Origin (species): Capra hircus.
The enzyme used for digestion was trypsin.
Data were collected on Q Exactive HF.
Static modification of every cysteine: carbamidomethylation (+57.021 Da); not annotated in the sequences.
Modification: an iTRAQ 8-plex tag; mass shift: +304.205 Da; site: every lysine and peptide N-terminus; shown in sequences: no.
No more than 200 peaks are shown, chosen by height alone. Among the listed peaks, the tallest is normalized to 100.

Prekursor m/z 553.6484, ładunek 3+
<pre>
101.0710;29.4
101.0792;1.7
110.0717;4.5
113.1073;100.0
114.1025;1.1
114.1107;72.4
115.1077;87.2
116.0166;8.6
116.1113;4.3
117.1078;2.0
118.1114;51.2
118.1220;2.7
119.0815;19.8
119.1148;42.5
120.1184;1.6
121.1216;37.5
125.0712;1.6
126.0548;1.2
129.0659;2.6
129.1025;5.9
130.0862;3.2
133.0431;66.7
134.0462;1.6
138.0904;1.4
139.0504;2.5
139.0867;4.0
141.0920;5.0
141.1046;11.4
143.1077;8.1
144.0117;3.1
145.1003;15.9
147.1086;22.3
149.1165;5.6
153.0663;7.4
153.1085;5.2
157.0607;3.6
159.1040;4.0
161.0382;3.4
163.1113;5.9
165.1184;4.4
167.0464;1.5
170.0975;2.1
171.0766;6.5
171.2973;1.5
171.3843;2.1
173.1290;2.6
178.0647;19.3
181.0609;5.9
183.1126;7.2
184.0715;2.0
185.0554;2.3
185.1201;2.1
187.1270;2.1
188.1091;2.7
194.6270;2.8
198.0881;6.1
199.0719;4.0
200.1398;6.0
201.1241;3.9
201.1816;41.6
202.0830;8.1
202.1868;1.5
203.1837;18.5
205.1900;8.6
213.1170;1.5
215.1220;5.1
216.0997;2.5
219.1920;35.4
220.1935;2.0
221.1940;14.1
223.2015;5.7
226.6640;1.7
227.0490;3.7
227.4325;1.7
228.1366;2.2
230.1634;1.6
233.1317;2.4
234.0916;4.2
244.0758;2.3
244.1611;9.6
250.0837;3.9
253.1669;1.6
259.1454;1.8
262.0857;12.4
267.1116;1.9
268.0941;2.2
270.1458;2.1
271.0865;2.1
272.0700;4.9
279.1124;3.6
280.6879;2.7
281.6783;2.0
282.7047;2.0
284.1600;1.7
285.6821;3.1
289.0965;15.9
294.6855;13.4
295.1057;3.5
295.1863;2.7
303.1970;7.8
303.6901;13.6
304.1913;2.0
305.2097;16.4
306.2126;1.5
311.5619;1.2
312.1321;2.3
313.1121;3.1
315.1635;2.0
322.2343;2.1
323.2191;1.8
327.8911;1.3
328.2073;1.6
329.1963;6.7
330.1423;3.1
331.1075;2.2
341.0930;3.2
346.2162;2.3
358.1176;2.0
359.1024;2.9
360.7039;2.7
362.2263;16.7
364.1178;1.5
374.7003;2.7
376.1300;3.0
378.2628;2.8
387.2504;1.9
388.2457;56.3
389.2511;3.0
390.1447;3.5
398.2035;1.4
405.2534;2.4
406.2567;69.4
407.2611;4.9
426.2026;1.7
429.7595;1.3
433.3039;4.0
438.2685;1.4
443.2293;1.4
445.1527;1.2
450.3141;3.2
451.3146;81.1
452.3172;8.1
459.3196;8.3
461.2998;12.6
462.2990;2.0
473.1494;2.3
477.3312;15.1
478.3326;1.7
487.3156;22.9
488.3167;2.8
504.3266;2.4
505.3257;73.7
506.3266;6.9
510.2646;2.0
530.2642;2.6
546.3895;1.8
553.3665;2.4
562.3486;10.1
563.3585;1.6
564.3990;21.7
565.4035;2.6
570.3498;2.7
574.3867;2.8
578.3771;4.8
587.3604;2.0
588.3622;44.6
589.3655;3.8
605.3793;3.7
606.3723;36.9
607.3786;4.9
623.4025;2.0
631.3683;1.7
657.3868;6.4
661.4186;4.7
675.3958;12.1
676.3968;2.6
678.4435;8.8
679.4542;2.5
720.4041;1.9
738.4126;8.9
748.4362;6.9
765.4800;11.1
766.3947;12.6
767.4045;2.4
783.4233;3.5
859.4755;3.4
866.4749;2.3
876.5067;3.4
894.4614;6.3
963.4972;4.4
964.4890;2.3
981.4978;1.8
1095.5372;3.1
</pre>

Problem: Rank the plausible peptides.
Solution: TVTCQSNLK
Est. probability: 99%
Alternatives: none close

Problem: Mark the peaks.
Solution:
ion	m/z
y1	451.3146
y2	564.3990
y2(2+)	282.7047
y3	678.4435
y4	765.4800
b1	406.2567
b2	505.3257
b3	606.3723
b4	766.3947
b5	894.4614
b6	981.4978
b7	1095.5372
y1-H2O	433.3039
y2-H2O	546.3895
y3-NH3	661.4186
y4-NH3	748.4362
y5-NH3	876.5067
y5-H2O(2+)	438.2685
b2-H2O	487.3156
b3-H2O	588.3622
a1	378.2628
a2	477.3312
a3	578.3771
a4	738.4126
SNL internal	315.1635
TCQ internal	390.1447
imm. Q	101.0710
imm. C(cam)	133.0431
tag ion	305.2097
reporter ion	113.1073
reporter ion	114.1025
reporter ion	114.1107
reporter ion	115.1077
reporter ion	116.1113
reporter ion	117.1078
reporter ion	118.1114
reporter ion	118.1220
reporter ion	119.1148
reporter ion	120.1184
reporter ion	121.1216
imm. C(cam) M+1	134.0462
tag ion M+1	306.2126
b1 M+1	407.2611
y1 M+1	452.3172
a2 M+1	478.3326
b2-H2O M+1	488.3167
b2 M+1	506.3266
y2 M+1	565.4035
b3-H2O M+1	589.3655
b3 M+1	607.3786
b4 M+1	767.4045

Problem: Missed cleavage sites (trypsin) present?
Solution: No site was missed.